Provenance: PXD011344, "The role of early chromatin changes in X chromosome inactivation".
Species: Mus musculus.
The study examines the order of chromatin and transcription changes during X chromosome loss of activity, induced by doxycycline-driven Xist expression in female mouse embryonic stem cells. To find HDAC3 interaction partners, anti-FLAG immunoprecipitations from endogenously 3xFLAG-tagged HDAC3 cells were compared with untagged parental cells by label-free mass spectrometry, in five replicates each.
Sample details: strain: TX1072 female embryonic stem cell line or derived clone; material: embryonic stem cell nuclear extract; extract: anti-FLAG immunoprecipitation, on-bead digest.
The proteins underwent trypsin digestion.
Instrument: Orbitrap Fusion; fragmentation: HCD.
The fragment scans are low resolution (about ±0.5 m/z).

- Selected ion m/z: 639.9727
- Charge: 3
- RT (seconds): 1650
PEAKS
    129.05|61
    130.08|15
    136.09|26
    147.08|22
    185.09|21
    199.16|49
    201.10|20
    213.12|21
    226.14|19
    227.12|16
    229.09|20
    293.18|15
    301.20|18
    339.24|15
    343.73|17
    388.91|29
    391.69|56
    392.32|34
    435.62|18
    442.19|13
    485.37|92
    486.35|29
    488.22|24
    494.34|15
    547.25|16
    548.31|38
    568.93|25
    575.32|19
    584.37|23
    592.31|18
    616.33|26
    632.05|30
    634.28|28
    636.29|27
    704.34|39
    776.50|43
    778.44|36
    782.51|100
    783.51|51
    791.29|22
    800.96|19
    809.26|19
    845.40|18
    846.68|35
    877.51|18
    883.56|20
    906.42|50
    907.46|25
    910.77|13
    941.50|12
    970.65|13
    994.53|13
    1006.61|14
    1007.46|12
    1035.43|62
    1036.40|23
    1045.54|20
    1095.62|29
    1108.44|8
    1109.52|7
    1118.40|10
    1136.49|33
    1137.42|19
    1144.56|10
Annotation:
y1: 147.08
y4: 485.37
y5: 584.37
y7: 782.51
y7^2+: 391.69
y8: 883.56
y8^2+: 442.19
b4: 488.22
b5: 575.32
b6: 704.34
b7: 791.29
b8: 906.42
b9: 1035.43
b10: 1136.49
b10^2+: 568.93
b16-H2O^2+: 877.51
a5: 547.25
y1-H2O or a1: 129.05
precursor-H2O^3+: 634.28
y4 isotope: 486.35
y7 isotope: 783.51
b8 isotope: 907.46
b9 isotope: 1036.40
b10 isotope: 1137.42
ID: RDSESESDETPTVPQLK, 0.99
Modified residues: none; Chemical formula: C78H128N22O34; Precursor mass error: -0.0 ppm; Matched intensity: 51%; Cleavages seen: 10 of 16; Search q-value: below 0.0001; Source protein: H/ACA ribonucleoprotein complex subunit DKC1 (Dkc1, Q9ESX5); Species: Mus musculus; Stretches of unproven order: R1-E4, P11-T12, P14-L16